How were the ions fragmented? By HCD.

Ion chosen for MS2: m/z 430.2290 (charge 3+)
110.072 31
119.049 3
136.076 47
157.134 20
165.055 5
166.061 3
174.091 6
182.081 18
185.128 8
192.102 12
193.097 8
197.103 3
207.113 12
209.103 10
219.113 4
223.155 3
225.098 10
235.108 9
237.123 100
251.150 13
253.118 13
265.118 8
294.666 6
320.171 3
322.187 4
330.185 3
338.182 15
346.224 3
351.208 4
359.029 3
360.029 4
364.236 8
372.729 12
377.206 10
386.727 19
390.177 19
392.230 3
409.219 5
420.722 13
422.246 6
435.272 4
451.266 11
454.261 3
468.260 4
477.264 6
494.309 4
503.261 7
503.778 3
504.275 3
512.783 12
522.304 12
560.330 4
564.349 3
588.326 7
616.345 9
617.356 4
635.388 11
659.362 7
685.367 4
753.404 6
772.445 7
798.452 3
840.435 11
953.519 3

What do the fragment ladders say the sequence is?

Converting the precursor at m/z 430.2290 (3+) to neutral mass gives 1287.665 Da.

y-ion series, C-terminus onward, starting at 19.018 (water plus a proton):
y1 182.081: +163.063 = Y
y2 253.118: +71.037 = A
y3 390.177: +137.059 = H
y4 503.261: +113.084 = L/I
y5 616.345: +113.084 = L/I
y6 753.404: +137.059 = H
y7 840.435: +87.031 = S
y8 953.519: +113.084 = L/I
Gap from the last y ion to MH+: 335.15 = residues left unassigned

What the steps support is {335.15}LSHLLHAY; they leave the rest open. L is written for L/I.

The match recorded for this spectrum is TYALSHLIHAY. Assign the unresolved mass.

335.15 = TYA (calculated 335.148)
The whole peptide comes to 1287.661 Da, against 1287.665 measured.

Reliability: almost certain, 99%
Matched peaks:
- immonium H, 110.072
- immonium Y, 136.076
- internal AL-CO, 157.134
- y1, 182.081
- internal AL, 185.128
- internal SH-CO, 197.103
- internal HA, 209.103
- internal HL-CO, 223.155
- internal SH, 225.098
- y2-H2O, 235.108
- a2, 237.123
- internal HL, 251.150
- y2, 253.118
- b2, 265.118
- internal LSH-H2O, 320.171
- internal IHA, 322.187
- internal LSH, 338.182
- internal HLI, 364.236
- y6++, 377.206
- y3, 390.177
- internal ALSH, 409.219
- y7++, 420.722
- internal LIHA, 435.272
- internal LSHL, 451.266
- y8-H2O++, 468.260
- y8++, 477.264
- y4, 503.261
- y9-H2O++, 503.778
- y9-H2O++ 13C, 504.275
- y9++, 512.783
- y5, 616.345
- y6, 753.404
- y7, 840.435
- y8, 953.519